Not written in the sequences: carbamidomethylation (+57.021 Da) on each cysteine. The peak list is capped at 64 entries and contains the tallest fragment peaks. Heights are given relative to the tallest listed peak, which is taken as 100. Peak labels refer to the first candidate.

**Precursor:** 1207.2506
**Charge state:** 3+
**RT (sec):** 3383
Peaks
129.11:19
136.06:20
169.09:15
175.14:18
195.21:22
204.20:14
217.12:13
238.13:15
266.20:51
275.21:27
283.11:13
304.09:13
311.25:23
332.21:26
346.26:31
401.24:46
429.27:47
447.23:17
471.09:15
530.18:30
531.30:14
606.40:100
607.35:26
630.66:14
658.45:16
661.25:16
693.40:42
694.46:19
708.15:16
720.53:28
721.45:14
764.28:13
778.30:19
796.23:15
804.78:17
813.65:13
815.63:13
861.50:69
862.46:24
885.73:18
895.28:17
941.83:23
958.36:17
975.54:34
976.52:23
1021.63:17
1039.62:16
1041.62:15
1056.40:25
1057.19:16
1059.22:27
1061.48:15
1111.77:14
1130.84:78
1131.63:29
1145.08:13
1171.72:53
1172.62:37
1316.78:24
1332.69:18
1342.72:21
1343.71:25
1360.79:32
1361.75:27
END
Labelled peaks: 129.11 is y1-18; 136.06 is imm(Y); 204.20 is y2; 275.21 is y3; 346.26 is y4; 447.23 is b4-17; 606.40 is y6; 607.35 is y6 M+1; 630.66 is b13^2; 693.40 is y7; 694.46 is y7 M+1; 813.65 is b17^2; 861.50 is y9; 862.46 is y9 M+1; 895.28 is b18^2; 975.54 is y10; 976.52 is y10 M+1; 1021.63 is b11-18; 1039.62 is b11; 1130.84 is y22^2; 1171.72 is y12; 1172.62 is y12 M+1; 1342.72 is b14-18; 1343.71 is b14-17; 1360.79 is b14; 1361.75 is b14 M+1
Peptide matches:
1. KVVHTSSGGSVYGTPPAYPTSEDMPVNPASPYAAGK (99%)
Formula: C160H243N41O53S
Calculated mass: 3618.7301 Da
Matched intensity: 51%
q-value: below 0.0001
Protein match: UDP-glucose 4-epimerase (MSMEG_6142, A0R5C5)
Organism: Mycolicibacterium smegmatis
Precursor neutral mass: 3618.730 Da
Order not shown by the fragments: K1-V11, Y12-G13, P15-A17, P19-M24, P25-V26, P28-A29, P31-Y32, G35-K36

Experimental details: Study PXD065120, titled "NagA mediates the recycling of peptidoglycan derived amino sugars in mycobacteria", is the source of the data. Organism: Mycolicibacterium smegmatis. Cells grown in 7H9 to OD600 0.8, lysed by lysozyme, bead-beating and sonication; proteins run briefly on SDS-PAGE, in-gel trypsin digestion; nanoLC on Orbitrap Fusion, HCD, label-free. The sample: material: whole cells; medium: Middlebrook 7H9; time: mid-exponential phase (OD600 0.8); genotype: nagA deletion mutant. Enzyme: trypsin. Mass spectrometer: Orbitrap Fusion. MS2 resolution: low (0.5 m/z tolerance).